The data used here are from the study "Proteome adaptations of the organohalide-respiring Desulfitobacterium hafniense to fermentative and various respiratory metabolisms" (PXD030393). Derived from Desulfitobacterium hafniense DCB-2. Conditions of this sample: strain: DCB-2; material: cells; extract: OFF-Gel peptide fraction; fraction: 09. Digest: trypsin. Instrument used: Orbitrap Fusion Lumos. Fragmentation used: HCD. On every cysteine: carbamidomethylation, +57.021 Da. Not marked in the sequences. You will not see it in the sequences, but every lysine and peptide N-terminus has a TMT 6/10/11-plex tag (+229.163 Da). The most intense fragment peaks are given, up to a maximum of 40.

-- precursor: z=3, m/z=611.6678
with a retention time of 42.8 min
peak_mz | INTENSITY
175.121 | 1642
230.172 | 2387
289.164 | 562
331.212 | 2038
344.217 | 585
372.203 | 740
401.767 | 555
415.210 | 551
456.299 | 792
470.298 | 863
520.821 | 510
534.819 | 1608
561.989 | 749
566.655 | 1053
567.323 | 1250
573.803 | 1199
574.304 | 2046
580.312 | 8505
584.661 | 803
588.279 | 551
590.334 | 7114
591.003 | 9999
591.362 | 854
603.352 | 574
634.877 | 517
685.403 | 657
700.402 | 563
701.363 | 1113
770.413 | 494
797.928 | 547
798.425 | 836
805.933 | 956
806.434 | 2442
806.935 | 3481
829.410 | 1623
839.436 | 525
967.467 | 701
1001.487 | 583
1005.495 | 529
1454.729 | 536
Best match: NTKHEISEM(+15.99)NR
Chance of being right: 90%
Calculated mass: 1831.9616 Da
Explained intensity: 31%
Backbone bonds with an ion: 8 of 10
Source protein: Keratin, type II cytoskeletal 5 (KRT5, P13647)
Observed mass: 1831.982 Da
Order not shown by the fragments: T2-K3, E8-M9
Fragment annotation:
ion	m/z
y1	175.12
whole tag	230.17
y2	289.16
b1	344.22
y3-CH4SO	372.20
b3^2	401.77
b4^2	470.30
b5^2	534.82
y5-CH4SO	588.28
prec-CH4SO^3	590.33
b6^2	591.36
b7^2	634.88
y6-CH4SO	701.36
y8-CH4SO	967.47